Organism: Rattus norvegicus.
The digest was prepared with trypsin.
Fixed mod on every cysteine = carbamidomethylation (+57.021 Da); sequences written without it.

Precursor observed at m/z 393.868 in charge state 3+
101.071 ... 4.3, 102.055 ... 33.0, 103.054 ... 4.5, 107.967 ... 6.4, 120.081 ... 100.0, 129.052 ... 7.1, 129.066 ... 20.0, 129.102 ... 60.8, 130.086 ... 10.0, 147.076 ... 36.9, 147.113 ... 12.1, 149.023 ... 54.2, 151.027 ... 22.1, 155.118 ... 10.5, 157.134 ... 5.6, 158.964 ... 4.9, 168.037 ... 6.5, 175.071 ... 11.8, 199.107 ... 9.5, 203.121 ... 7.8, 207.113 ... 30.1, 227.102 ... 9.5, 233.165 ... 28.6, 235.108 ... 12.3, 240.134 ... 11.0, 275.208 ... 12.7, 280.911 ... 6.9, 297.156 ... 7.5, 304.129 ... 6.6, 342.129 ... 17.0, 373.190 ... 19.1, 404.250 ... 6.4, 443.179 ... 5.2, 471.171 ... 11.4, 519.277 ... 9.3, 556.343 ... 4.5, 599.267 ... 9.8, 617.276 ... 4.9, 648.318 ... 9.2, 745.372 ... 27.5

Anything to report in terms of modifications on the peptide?
No, there is none to report.

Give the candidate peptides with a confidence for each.
1) SSFLPEDEKK, 99%

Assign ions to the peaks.
102.055 = imm E, 120.081 = imm F, 129.102 = y1-H2O, 130.086 = y1-NH3, 147.076 = a2, 147.113 = y1, 175.071 = b2, 275.208 = y2, 304.129 = b3-H2O, 342.129 = PED internal, 373.190 = y6++, 404.250 = y3, 471.171 = PEDE internal, 519.277 = y4, 599.267 = PEDEK internal, 648.318 = y5, 745.372 = y6

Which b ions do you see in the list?
b2.

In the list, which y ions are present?
y1, y2, y3, y4, y5 and y6.

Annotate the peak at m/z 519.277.
The peak at m/z 519.277 is the ion y4, which here means the last 4 residues (DEKK), charge 1+.

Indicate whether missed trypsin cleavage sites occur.
missed=1; after K9.